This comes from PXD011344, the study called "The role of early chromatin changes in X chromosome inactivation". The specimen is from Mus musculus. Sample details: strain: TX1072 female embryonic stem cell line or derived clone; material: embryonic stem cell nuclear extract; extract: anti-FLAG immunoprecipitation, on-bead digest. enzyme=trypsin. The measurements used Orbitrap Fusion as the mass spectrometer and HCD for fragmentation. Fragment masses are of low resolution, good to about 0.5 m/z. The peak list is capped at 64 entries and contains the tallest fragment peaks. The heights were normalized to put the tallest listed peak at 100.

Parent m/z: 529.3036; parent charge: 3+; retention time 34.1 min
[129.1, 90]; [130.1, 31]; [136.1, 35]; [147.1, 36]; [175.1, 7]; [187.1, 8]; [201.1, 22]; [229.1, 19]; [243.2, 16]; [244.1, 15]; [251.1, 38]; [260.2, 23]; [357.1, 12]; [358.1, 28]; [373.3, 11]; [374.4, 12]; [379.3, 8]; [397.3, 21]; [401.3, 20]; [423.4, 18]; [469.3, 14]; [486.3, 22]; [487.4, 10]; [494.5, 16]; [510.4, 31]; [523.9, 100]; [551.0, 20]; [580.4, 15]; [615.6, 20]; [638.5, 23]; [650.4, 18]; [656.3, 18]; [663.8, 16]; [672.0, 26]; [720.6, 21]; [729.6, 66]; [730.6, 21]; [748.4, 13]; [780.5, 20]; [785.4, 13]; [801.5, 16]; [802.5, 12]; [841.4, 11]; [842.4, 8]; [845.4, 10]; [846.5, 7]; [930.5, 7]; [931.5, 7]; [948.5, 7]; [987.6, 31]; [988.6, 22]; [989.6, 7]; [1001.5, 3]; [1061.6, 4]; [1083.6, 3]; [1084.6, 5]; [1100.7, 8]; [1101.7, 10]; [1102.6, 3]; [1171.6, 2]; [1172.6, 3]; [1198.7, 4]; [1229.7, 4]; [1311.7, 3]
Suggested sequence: KDLEIGEYKIHLK
P(correct): 0.99
Modifications: none
Calculated monoisotopic mass: 1584.8875 Da
Explained intensity: 58%
Cleavages seen: 12 of 12
Protein's organism: Mus musculus
Precursor neutral mass: 1584.889 Da
Fragment ions: y1-H2O+ (129.1), Y immonium (136.1), y1+ (147.1), y2-NH3+ (243.2), y2+ (260.2), b3+ (357.1), y3-H2O+ (379.3), y3+ (397.3), y6++ (401.3), b4-NH3+ (469.3), b4+ (486.3), b4+ isotope (487.4), y8++ (494.5), y4+ (510.4), y9++ (551.0), y10++ (615.6), y5+ (638.5), b6+ (656.3), b11++ (663.8), y11++ (672.0), b12++ or y12-H2O++ (720.6), y12++ (729.6), b7+ (785.4), y6+ (801.5), y7+ (930.5), b8+ (948.5), y8+ (987.6), y8+ isotope (988.6), y9-NH3+ (1083.6), y9+ (1100.7), b10-H2O+ (1171.6), b10-NH3+ (1172.6), y10+ (1229.7)